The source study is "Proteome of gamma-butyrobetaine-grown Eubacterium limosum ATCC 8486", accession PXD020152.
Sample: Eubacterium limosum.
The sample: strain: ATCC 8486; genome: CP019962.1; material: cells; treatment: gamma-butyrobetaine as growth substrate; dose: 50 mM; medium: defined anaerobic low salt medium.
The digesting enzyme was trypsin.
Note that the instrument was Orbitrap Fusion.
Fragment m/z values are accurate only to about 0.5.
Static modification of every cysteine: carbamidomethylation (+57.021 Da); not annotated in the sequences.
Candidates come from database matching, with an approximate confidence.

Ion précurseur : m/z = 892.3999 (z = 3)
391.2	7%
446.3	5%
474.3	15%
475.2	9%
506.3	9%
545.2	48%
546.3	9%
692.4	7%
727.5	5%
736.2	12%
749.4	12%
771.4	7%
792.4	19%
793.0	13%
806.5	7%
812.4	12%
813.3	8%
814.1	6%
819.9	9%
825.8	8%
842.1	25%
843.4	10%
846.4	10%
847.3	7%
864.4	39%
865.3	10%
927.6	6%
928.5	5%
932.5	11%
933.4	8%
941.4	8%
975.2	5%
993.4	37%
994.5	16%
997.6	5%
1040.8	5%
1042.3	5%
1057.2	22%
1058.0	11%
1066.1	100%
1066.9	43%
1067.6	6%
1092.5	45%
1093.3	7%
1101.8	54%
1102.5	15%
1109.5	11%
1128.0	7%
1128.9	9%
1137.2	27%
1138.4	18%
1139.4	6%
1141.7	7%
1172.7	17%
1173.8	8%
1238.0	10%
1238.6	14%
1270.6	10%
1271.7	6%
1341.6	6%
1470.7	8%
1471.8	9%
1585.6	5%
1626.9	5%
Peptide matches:
1) AEMAAAPAVETVEAEIVEDDQDDEK, 0.99
Modified residues: none | Formula: C110H175N27O48S | Calculated mass: 2674.1804 Da | Mass error: -0.9 ppm | Explained intensity: 68% | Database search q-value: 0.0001 | Protein: DUF4064 domain-containing protein (B2M23_20630, A0AAC9W4L5) | Protein's organism: Eubacterium limosum | Order not shown by the fragments: A1-E2, P7-V9, T11-V12, D20-Q21, D23-K25
Peak identities:
1066.1	y19²⁺
1101.8	y20²⁺
545.2	b6
1092.5	y9
864.4	y7
993.4	y8
1137.2	y21²⁺
842.1	b17²⁺
1057.2	y19-H2O²⁺
792.4	b16²⁺
1172.7	y22²⁺
994.5	y8 13C
474.3	b5
812.4	b9
749.4	y6
736.2	b15²⁺
932.5	y16²⁺
1270.6	b13
1238.0	y23²⁺
865.3	y7 13C
846.4	y7-H2O
546.3	b6 13C
506.3	y4
813.3	b9 13C
1470.7	b15
941.4	b10
391.2	y3
1141.7	b12
1128.0	y21-H2O²⁺
1271.7	b13 13C
1341.6	b14
446.3	a5